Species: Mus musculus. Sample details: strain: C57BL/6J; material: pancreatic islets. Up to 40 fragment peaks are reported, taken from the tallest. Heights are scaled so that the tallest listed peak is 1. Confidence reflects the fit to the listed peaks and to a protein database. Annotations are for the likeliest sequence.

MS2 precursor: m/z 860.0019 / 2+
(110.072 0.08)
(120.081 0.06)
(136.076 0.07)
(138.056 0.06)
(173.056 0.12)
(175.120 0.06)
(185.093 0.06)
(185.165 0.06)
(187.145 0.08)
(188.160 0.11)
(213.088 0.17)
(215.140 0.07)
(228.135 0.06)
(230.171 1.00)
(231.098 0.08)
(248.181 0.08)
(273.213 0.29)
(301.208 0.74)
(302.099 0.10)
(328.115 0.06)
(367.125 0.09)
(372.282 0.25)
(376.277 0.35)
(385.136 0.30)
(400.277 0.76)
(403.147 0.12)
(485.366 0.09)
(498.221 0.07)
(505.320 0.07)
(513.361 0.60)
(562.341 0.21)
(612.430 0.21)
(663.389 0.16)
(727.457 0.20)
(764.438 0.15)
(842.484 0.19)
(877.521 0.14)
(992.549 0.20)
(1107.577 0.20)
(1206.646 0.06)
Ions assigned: internal IT-CO 187.15, internal IT 215.14, whole tag 230.17, a1 273.21, b1 301.21, a2 372.28, y1 376.28, b2 400.28, a3 485.37, y2 505.32, b3 513.36, y3 562.34, b4 612.43, y4 663.39, b5 727.46, y5 764.44, b6 842.48, y6 877.52, y7 992.55, y8 1107.58, y9 1206.65
Putative IDs:
* [TMT6plex]-AVLVN[Deamidated]N[Deamidated]ITTGEK[TMT6plex] [almost certain, 99%]
Precursor mass error: +1.4 ppm
Matched intensity: 77%
Source protein: Golgi membrane protein 1 (Golm1, Q91XA2)
Location: 104-115
Precursor neutral mass: 1717.989 Da